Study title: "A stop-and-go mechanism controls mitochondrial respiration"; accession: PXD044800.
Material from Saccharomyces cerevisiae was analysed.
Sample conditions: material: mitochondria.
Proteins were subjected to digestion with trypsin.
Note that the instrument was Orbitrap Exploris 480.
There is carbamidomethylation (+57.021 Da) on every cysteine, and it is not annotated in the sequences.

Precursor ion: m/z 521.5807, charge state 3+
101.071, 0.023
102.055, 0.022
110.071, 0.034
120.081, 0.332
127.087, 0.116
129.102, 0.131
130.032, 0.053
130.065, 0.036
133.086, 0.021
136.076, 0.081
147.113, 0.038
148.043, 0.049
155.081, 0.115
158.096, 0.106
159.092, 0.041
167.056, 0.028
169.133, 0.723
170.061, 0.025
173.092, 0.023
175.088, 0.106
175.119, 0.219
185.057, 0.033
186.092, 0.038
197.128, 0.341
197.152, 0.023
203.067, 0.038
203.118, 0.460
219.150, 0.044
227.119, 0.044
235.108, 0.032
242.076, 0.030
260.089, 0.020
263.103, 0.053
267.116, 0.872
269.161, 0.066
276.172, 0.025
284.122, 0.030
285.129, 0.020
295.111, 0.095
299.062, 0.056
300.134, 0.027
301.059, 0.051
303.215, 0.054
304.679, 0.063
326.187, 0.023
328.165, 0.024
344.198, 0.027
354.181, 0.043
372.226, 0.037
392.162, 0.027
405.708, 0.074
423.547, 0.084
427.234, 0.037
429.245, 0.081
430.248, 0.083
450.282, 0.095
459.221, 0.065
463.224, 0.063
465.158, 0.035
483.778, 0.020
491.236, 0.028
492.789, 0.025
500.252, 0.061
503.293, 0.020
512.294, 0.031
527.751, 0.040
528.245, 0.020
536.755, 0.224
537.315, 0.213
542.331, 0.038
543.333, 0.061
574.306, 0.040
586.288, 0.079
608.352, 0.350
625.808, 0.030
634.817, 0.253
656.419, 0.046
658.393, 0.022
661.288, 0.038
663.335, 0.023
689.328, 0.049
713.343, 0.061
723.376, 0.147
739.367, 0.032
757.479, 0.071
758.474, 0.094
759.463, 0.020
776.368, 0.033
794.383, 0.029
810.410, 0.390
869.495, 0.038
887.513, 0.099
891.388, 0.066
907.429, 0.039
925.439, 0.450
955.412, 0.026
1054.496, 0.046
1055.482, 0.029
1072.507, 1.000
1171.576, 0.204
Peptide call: M(+15.99)FPVFDSDASFKR 0.99
Mods: oxidation on M1
Molecular formula: C71H103N17O21S
Monoisotopic mass: 1561.7235 Da
Matched intensity: 71%
Bond coverage: 11 of 12
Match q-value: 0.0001
Source protein: Small ribosomal subunit protein mS45 (MRPS35, P53292)
Protein positions: 215-227
Organism: Saccharomyces cerevisiae
Observed mass: 1561.720 Da
Matched peaks: imm F (120.081); internal-PV-CO (169.133); y1+ (175.119); internal-DS-H2O (185.057); internal-PV (197.128); internal-DS (203.067); internal-SF (235.108); internal-FD (263.103); a2+ (267.116); y4++ (269.161); internal-FK (276.172); b2+ (295.111); y2+ (303.215); y5++ (304.679); b3-CH4SO+ (328.165); internal-FPV (344.198); b3+ (392.162); y7++ (405.708); y11+++ (423.547); b4-CH4SO+ (427.234); y3+ (450.282); internal-PVFD (459.221); y8++ (463.224); internal-FDSD (465.158); b4+ (491.236); precursor-CH4SO+++ (500.252); y9-H2O++ (527.751); y9-NH3++ (528.245); y9++ (536.755); y4+ (537.315); b5-CH4SO+ (574.306); y10++ (586.288); y5+ (608.352); y11-H2O++ (625.808); y11++ (634.817); internal-PVFDSD (661.288); b6-CH4SO+ (689.328); y6+ (723.376); y7+ (810.410); b8-CH4SO+ (891.388); y8-H2O+ (907.429); y8+ (925.439); y9-H2O+ (1054.496); y9-NH3+ (1055.482); y9+ (1072.507); y10+ (1171.576)